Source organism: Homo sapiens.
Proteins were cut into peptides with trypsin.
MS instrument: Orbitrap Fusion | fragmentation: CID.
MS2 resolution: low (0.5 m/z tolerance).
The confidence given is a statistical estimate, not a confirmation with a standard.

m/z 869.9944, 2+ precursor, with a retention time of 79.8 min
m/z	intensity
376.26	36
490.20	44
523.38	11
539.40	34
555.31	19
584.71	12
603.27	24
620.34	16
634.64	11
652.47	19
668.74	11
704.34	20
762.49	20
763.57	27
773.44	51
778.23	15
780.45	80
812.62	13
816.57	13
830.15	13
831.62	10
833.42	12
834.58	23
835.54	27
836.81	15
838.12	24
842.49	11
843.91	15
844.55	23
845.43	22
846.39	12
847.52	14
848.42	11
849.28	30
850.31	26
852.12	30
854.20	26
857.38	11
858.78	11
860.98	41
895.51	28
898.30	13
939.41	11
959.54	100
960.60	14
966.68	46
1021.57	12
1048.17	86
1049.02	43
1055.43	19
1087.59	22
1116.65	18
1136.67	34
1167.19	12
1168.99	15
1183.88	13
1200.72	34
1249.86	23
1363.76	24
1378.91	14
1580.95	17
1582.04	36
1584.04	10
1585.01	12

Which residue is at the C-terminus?
K, lysine.

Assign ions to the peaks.
* 376.26 = y1 +K[+229.1629]
* 539.40 = y2 +Y
* 652.47 = y3 +L
* 780.45 = y4 +Q
* 895.51 = y5 +D
* 966.68 = y6 +A
* 1136.67 = y7 +K[+42.0106]
* 1249.86 = y8 +L
* 1378.91 = y9 +E
* 490.20 = b2 +[+229.1629]-ME
* 603.27 = b3 +L
* 773.44 = b4 +K[+42.0106]
* 844.55 = b5 +A
* 959.54 = b6 +D
* 1087.59 = b7 +Q
* 1200.72 = b8 +L
* 1363.76 = b9 +Y
* 762.49 = y4-18
* 763.57 = y4-17
* 860.98 = precursor-18^2
* 960.60 = b6 13C

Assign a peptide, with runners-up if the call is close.
[+229.1629]-MELK[+42.0106]ADQLYK[+229.1629] (99%)

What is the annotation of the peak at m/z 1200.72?
The peak at m/z 1200.72 is b8: the first 8 residues (MELKADQL), charge 1+.